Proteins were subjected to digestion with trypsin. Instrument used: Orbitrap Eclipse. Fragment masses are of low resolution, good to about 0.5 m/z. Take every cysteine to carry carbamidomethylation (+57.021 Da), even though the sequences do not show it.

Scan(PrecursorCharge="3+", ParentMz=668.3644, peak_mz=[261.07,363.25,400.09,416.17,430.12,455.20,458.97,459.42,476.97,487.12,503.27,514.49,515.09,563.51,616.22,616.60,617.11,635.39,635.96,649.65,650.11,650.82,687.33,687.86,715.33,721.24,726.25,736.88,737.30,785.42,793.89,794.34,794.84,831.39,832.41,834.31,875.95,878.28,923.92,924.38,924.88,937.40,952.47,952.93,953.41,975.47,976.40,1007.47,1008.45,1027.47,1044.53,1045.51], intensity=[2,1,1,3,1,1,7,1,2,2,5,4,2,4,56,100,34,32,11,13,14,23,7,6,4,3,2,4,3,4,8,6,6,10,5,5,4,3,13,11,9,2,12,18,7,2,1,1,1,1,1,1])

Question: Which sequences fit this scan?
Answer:
1) VGPYNVLSTIKPVASSENK	very strong, 99%

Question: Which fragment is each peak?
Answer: 261.07 y(2), 831.39 y(8), 687.33 y(13)²⁺, 736.88 y(14)²⁺, 793.89 y(15)²⁺, 923.92 y(17)²⁺, 616.60 y(17)³⁺, 952.93 y(18)²⁺, 1044.53 b(10), 503.27 a(5), 635.39 y(6) or b(12)²⁺, 832.41 y(8) iso1, 1045.51 b(10) iso1